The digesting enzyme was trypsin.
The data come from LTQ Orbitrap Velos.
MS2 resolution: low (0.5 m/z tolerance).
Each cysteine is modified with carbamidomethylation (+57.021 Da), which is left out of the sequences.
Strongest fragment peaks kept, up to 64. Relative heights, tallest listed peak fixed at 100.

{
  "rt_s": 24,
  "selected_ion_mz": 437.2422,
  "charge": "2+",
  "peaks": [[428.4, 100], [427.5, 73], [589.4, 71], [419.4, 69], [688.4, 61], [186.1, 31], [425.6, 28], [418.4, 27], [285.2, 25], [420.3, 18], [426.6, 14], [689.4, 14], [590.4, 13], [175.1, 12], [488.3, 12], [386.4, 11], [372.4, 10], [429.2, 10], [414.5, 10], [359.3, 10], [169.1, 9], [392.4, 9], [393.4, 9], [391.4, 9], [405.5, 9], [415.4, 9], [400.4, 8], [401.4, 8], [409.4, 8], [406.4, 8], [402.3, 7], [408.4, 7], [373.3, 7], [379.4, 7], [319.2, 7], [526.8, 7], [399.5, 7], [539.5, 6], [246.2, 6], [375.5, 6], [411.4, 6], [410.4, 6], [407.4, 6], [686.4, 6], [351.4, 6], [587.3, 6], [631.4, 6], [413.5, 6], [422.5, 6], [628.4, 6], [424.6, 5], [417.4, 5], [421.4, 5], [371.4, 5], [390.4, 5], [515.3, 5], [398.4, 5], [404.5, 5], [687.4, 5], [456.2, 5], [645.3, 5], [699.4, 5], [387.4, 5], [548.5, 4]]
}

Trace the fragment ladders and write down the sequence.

The precursor, m/z 437.2422 with charge state 2+, has neutral mass 872.470 Da.

y ladder (C-terminus first), start = water + proton (19.018):
y1 175.1: +156.1 = R
y2 246.2: +71.1 = A
y3 359.3: +113.1 = L/I
y4 488.3: +129.0 = E
y5 589.4: +101.1 = T
y6 688.4: +99.0 = V
Mass difference, last y ion to MH+: 185.1 = a gap consistent with A + N, or G + K/Q

b ladder from the N-terminus, baseline proton = 1.007:
b2 186.1: +185.1 = a gap consistent with A + N, or G + K/Q
b3 285.2: +99.1 = V
b5 515.3: +230.1 = a gap consistent with D + D, or E + T, or M + V
b6 628.4: +113.1 = L/I
b7 699.4: +71.0 = A
Delta mass, final b ion to full peptide (MH+ minus water): 156.1 = R

Sequence with mass gaps: <185.1>VTELAR. Leu and Ile weigh the same, so both are written L.

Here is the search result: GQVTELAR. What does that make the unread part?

185.1: GQ, 185.080 by calculation
The peptide's calculated mass is 872.472 Da.

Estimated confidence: 99%
Ion assignments:
mz,ion
175.1,y1
246.2,y2
359.3,y3
488.3,y4
589.4,y5
688.4,y6
186.1,b2
285.2,b3
515.3,b5
628.4,b6
699.4,b7
169.1,b2-NH3
428.4,p-H2O++
590.4,y5 isotope
689.4,y6 isotope